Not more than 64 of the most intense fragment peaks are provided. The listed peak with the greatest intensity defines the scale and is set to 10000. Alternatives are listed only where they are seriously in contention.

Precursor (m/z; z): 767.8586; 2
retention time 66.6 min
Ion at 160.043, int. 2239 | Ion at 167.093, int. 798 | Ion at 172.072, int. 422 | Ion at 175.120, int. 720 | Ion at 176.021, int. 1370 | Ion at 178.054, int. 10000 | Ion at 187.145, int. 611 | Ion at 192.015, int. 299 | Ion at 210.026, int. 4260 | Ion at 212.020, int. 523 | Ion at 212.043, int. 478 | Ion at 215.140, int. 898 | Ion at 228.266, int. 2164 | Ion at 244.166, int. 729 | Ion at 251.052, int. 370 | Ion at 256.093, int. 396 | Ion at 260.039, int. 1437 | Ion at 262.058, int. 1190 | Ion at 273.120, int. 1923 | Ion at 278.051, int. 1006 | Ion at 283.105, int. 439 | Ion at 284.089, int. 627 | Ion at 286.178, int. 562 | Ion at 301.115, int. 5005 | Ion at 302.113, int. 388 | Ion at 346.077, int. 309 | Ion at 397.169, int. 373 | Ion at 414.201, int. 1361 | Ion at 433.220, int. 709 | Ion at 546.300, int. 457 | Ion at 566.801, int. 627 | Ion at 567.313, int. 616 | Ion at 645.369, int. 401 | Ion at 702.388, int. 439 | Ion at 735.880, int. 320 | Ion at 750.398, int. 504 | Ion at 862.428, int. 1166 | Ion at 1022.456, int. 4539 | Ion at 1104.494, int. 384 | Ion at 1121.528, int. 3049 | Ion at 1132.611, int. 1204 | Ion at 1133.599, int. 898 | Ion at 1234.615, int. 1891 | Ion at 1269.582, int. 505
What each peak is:
m/z 175.120: y1 +R
m/z 433.220: y4 +SGN
m/z 546.300: y5 +L
m/z 645.369: y6 +V
m/z 702.388: y7 +G
m/z 862.428: y8 +C[Carbamidomethyl]
m/z 1022.456: y9 +C[Carbamidomethyl]
m/z 1121.528: y10 +V
m/z 1234.615: y11 +L
m/z 172.072: b1 +[Carbamidomethyl]-N
m/z 301.115: b2 +E
m/z 414.201: b3 +L
m/z 1104.494: y10-NH3
m/z 283.105: b2-H2O
m/z 284.089: b2-NH3
m/z 397.169: b3-NH3
m/z 273.120: a2
Best hit: [Carbamidomethyl]-NELVC[Carbamidomethyl]C[Carbamidomethyl]GVLSGNR
Posterior probability: 0.75
Not ruled out: NE[Carbamidomethyl]LVC[Carbamidomethyl]C[Carbamidomethyl]GVLSGNR [0.05]
Precursor neutral mass: 1533.703 Da

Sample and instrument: The material is from Temnothorax nylanderi. Proteins were proteolysed with trypsin. MS instrument: Q Exactive HF | fragmentation: HCD.